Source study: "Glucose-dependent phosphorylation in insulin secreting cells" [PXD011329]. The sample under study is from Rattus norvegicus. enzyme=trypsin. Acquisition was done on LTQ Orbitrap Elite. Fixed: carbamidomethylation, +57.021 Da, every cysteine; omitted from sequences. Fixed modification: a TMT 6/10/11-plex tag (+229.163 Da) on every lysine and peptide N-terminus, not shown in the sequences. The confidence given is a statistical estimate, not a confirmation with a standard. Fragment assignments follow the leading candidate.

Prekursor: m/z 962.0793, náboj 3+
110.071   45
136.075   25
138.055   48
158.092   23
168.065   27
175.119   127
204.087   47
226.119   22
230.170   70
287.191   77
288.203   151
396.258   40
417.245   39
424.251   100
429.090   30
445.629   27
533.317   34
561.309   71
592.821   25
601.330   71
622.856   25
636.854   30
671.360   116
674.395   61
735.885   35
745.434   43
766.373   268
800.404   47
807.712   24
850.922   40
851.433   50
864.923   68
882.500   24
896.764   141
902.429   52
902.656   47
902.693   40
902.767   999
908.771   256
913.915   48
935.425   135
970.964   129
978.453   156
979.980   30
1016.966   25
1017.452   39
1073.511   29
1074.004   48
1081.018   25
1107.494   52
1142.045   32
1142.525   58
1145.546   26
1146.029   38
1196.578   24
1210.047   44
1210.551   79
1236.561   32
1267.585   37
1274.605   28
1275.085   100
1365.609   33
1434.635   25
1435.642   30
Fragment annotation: 175.119 = y1+ +R | 288.203 = y2+ +L | 417.245 = y3+ +E | 287.191 = b1+ +G | 424.251 = b2+ +H | 561.309 = b3+ +H | 674.395 = b4+ +L | 745.434 = b5+ +A | 882.500 = b6+ +H | 601.330 = b8++ +YR | 636.854 = b9++ +A | 913.915 = b13++ | 158.092 = y1-NH3+ | 592.821 = b8-NH3++ | 671.360 = b10-H3PO4++ | 735.885 = b11-H3PO4++ | 800.404 = b12-H3PO4++ | 864.923 = b13-H3PO4++ | 970.964 = b15-H3PO4++ | 396.258 = a2+ | 533.317 = a3+ | 110.071 = immonium H | 136.075 = immonium Y | 230.170 = tag ion
Putative peptide: GHHLAHYRAS(ph)EEEPDY(ph)GEELR
Confidence in the match: almost certain, 98%
Modified residues: phosphorylation on S10 and phosphorylation on Y16
Calculated monoisotopic mass: 2883.2218 Da
Mass error: -2.0 ppm
Share of listed intensity explained: 31%
From protein: Secretogranin-1 (Chgb, O35314)
Residues: 324-344
Stretches of unproven order: Y7-R8, S10-E13, P14-E18